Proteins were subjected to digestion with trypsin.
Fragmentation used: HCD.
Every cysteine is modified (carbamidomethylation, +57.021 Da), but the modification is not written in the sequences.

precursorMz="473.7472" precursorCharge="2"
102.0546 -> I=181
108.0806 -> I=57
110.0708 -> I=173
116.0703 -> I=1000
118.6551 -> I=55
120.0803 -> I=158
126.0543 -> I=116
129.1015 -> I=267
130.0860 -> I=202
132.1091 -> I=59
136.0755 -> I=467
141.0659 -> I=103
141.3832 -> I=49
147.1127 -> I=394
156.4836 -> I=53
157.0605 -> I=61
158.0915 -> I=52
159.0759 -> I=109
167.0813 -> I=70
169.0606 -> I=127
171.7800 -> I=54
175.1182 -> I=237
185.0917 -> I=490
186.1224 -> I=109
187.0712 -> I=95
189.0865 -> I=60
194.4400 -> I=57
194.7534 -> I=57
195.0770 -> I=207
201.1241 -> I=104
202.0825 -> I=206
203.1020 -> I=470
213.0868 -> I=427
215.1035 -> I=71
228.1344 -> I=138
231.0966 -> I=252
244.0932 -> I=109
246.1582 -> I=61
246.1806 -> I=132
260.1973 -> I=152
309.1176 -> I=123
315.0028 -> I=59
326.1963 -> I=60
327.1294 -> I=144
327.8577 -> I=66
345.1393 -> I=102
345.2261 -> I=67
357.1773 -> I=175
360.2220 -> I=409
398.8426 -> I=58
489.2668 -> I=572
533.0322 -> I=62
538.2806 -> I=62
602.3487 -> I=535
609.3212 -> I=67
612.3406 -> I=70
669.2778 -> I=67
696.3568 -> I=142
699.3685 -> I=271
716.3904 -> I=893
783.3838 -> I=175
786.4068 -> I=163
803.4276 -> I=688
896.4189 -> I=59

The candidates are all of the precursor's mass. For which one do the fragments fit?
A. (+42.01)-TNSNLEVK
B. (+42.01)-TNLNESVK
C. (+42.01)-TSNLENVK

Pick C, (+42.01)-TSNLENVK.

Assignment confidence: 0.99
Annotated peaks: Imm-E at 102.0546 | a1 at 116.0703 | y1-H2O at 129.1015 | y1-NH3 at 130.0860 | y1 at 147.1127 | int SN at 202.0825 | a2 at 203.1020 | b2-H2O at 213.0868 | int NL at 228.1344 | b2 at 231.0966 | int EN at 244.0932 | y2 at 246.1806 | b3-H2O at 327.1294 | b3 at 345.1393 | int NLE at 357.1773 | y3 at 360.2220 | y4 at 489.2668 | y5 at 602.3487 | y6-NH3 at 699.3685 | y6 at 716.3904 | y7 at 803.4276